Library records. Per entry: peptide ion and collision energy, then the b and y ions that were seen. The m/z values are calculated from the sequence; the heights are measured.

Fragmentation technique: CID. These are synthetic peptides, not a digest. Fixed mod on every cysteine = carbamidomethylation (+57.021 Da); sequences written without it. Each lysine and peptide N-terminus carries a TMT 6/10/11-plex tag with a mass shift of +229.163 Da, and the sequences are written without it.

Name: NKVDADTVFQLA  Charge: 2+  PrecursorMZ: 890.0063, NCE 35
478.266=0.010 (y_4),
551.319=0.170 (b_6(2+)),
601.843=0.080 (b_7(2+)),
651.377=0.210 (b_8(2+)),
724.911=0.250 (b_9(2+)),
788.940=1.000 (b_10(2+)),
800.539=0.020 (b_3),
845.482=0.600 (b_11(2+)),
864.446=0.010 (y_8),
915.566=0.110 (b_4),
986.604=0.010 (b_5),
1101.630=0.050 (b_6),
1202.678=0.020 (b_7),
1301.747=0.050 (b_8),
1448.815=0.030 (b_9)

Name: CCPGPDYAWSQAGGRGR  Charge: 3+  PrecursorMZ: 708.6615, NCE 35
232.140=0.011 (y_2),
390.201=0.080 (b_1),
394.710=0.023 (y_8(2+)),
445.263=0.034 (y_4),
487.749=0.068 (y_9(2+)),
502.284=0.045 (y_5),
523.268=0.011 (y_10(2+)),
550.232=0.216 (b_2),
573.322=0.068 (y_6),
604.800=1.000 (y_11(2+)),
647.284=0.045 (b_3),
662.313=0.034 (y_12(2+)),
701.380=0.023 (y_7),
704.306=0.023 (b_4),
739.350=0.045 (y_14(2+)),
788.412=0.216 (y_8),
801.359=0.068 (b_5),
867.892=0.170 (y_16(2+)),
916.385=0.409 (b_6),
946.922=0.114 (b_15(2+)),
974.492=0.148 (y_9),
975.433=0.273 (b_16(2+)),
1045.529=0.011 (y_10),
1079.449=0.057 (b_7),
1150.486=0.170 (b_8),
1208.592=0.034 (y_11),
1336.565=0.011 (b_9),
1423.597=0.011 (b_10)

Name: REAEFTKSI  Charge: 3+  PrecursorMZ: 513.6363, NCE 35
193.639=0.070 (b_1(2+)),
219.134=0.141 (y_2),
258.161=0.211 (b_2(2+)),
293.679=0.169 (b_3(2+)),
358.200=1.000 (b_4(2+)),
386.271=0.099 (b_1),
412.758=0.070 (y_5(2+)),
431.735=0.465 (b_5(2+)),
477.279=0.042 (y_6(2+)),
482.258=0.282 (b_6(2+)),
576.392=0.451 (y_3),
577.319=0.113 (y_8(2+)),
586.351=0.028 (b_3),
660.887=0.465 (b_7(2+)),
677.440=0.437 (y_4),
704.403=0.070 (b_8(2+)),
715.394=0.099 (b_4),
824.508=0.394 (y_5),
862.462=0.028 (b_5),
963.510=0.028 (b_6),
1024.588=0.056 (y_7)

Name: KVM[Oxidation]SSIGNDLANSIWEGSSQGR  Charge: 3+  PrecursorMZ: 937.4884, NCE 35
343.752=0.020 (b_2(2+)),
360.199=0.020 (y_3),
417.270=0.020 (b_3(2+)),
447.231=0.078 (y_4),
460.786=0.039 (b_4(2+)),
504.302=0.078 (b_5(2+)),
534.263=0.039 (y_5),
560.844=0.137 (b_6(2+)),
587.428=0.039 (b_1),
589.354=0.039 (b_7(2+)),
591.284=0.431 (y_6),
646.305=0.118 (y_12(2+)),
686.497=0.039 (b_2),
702.847=0.059 (y_13(2+)),
703.889=0.784 (b_9(2+)),
720.327=0.314 (y_7),
760.431=0.471 (b_10(2+)),
795.950=0.314 (b_11(2+)),
833.532=0.020 (b_3),
845.893=0.020 (y_16(2+)),
852.971=0.431 (b_12(2+)),
896.487=0.274 (b_13(2+)),
902.435=0.255 (y_17(2+)),
906.406=1.000 (y_8),
920.564=0.078 (b_4),
953.029=0.216 (b_14(2+)),
989.467=0.020 (y_19(2+)),
1007.596=0.020 (b_5),
1019.490=0.177 (y_9),
1046.069=0.078 (b_15(2+)),
1106.522=0.255 (y_10),
1110.590=0.373 (b_16(2+)),
1120.680=0.059 (b_6),
1139.101=0.059 (b_17(2+)),
1177.702=0.039 (b_7),
1182.617=0.078 (b_18(2+)),
1220.565=0.353 (y_11),
1226.133=0.059 (b_19(2+)),
1290.162=0.039 (b_20(2+)),
1291.744=0.353 (b_8),
1318.673=0.059 (b_21(2+)),
1404.687=0.255 (y_13),
1406.771=0.078 (b_9),
1519.714=0.059 (y_14),
1590.893=0.020 (b_11),
1633.756=0.020 (y_15),
1690.778=0.078 (y_16)

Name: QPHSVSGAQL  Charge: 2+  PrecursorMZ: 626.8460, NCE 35
260.160=0.030 (y_2),
331.198=0.030 (y_3),
358.229=0.060 (b_1),
389.724=0.040 (b_5(2+)),
433.240=0.050 (b_6(2+)),
461.751=0.120 (b_7(2+)),
475.251=0.050 (y_5),
497.269=0.310 (b_8(2+)),
561.299=1.000 (b_9(2+)),
574.320=0.020 (y_6),
592.340=0.100 (b_3),
661.352=0.030 (y_7),
679.372=0.050 (b_4),
778.441=0.170 (b_5),
865.473=0.050 (b_6),
895.463=0.040 (y_9),
922.494=0.030 (b_7),
993.531=0.150 (b_8)

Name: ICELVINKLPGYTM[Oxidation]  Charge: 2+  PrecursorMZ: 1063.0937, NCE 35
584.238=0.476 (y_5),
632.328=0.143 (b_3),
697.323=0.095 (y_6),
714.936=0.143 (b_8(2+)),
745.412=0.190 (b_4),
771.478=0.476 (b_9(2+)),
820.005=0.048 (b_10(2+)),
844.480=0.333 (b_5),
848.515=0.048 (b_11(2+)),
930.047=0.286 (b_12(2+)),
957.564=0.286 (b_6),
1071.607=0.095 (b_7),
1168.623=0.143 (y_8),
1281.707=0.143 (y_9),
1380.776=0.048 (y_10),
1428.865=0.286 (b_8),
1541.949=1.000 (b_9)

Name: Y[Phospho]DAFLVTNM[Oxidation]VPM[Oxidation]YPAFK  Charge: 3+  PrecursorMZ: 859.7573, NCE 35
346.221=0.040 (y_4(2+)),
376.276=0.200 (y_1),
427.752=0.020 (y_5(2+)),
473.200=0.050 (b_1),
501.270=0.040 (y_6(2+)),
523.344=0.090 (y_2),
549.796=0.740 (y_7(2+)),
588.227=0.030 (b_2),
594.381=0.040 (y_3),
599.331=0.130 (y_8(2+)),
659.264=0.040 (b_3),
672.848=0.050 (y_9(2+)),
691.434=1.000 (y_4),
729.870=0.140 (y_10(2+)),
780.394=0.300 (y_11(2+)),
806.332=0.130 (b_4),
829.928=0.120 (y_12(2+)),
854.497=0.020 (y_5),
886.470=0.040 (y_13(2+)),
919.416=0.140 (b_5),
960.004=0.020 (y_14(2+)),
995.523=0.010 (y_15(2+)),
1001.533=0.020 (y_6),
1018.485=0.430 (b_6),
1053.036=0.020 (y_16(2+)),
1098.586=0.910 (y_7),
1119.532=0.050 (b_7),
1197.654=0.060 (y_8),
1233.575=0.060 (b_8),
1344.689=0.050 (y_9),
1380.611=0.060 (b_9),
1479.679=0.450 (b_10)

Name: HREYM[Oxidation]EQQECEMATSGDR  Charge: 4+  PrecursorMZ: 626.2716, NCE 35
268.127=0.030 (y_5(2+)),
290.146=0.050 (y_2),
347.167=0.260 (y_3),
369.166=0.030 (y_7(2+)),
407.196=0.030 (b_7(3+)),
433.687=0.030 (y_8(2+)),
434.199=0.300 (y_4),
449.882=0.070 (b_8(3+)),
481.739=0.070 (b_5(2+)),
492.896=0.310 (b_9(3+)),
513.703=0.020 (y_9(2+)),
535.247=0.620 (y_5),
546.261=0.310 (b_6(2+)),
578.224=0.080 (y_10(2+)),
589.254=0.770 (b_11(3+)),
606.284=0.530 (y_6),
610.290=0.260 (b_7(2+)),
632.934=0.430 (b_12(3+)),
642.253=0.010 (y_11(2+)),
652.373=0.020 (b_3),
656.613=0.650 (b_13(3+)),
674.319=0.260 (b_8(2+)),
690.296=0.220 (b_14(3+)),
706.282=0.020 (y_12(2+)),
719.306=0.380 (b_15(3+)),
737.325=0.120 (y_7),
738.841=0.600 (b_9(2+)),
770.804=0.040 (y_13(2+)),
776.656=0.060 (b_17(3+)),
818.856=0.180 (b_10(2+)),
866.367=0.070 (y_8),
883.377=1.000 (b_11(2+)),
948.897=0.270 (b_12(2+)),
984.416=0.130 (b_13(2+)),
1026.398=0.020 (y_9)